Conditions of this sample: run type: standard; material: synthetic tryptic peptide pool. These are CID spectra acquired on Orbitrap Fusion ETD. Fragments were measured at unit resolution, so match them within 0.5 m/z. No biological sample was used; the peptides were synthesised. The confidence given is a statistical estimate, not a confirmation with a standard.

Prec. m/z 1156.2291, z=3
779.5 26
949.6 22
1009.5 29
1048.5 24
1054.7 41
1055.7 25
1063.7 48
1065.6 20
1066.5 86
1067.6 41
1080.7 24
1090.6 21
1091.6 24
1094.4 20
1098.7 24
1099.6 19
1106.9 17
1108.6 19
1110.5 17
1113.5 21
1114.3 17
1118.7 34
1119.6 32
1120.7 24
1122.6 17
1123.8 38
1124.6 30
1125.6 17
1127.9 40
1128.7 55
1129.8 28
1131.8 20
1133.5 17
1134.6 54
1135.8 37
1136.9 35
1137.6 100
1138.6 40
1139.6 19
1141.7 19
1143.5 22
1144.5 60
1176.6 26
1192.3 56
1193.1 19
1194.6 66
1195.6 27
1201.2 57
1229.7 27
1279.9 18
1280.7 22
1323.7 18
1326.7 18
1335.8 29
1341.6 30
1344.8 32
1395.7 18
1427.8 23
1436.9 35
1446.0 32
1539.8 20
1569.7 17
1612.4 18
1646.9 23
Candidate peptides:
1. HNQPSEFTIESLENTAVDLFGAGTETTSTTLR - very likely
Modified residues: none; Chemical formula: C148H232N40O56; Cleavages seen: 10 of 31; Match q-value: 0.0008; Observed mass: 3465.665 Da
Peaks accounted for:
y7	779.5
y9	1009.5
y10	1066.5
y11	1137.6
y12	1194.6
y13	1341.6
y15	1569.7
b17 2+	949.6
b19 2+	1063.7
b22 2+	1201.2
b23 2+	1229.7
b25 2+	1344.8
b27 2+	1446.0
b29 2+	1539.8
b31 2+	1646.9
y10-H2O	1048.5
y12-H2O	1176.6
b25-H2O 2+	1335.8
b19-H2O 2+ or b9	1054.7
y10 isotope	1067.6
y11 isotope	1138.6
y12 isotope	1195.6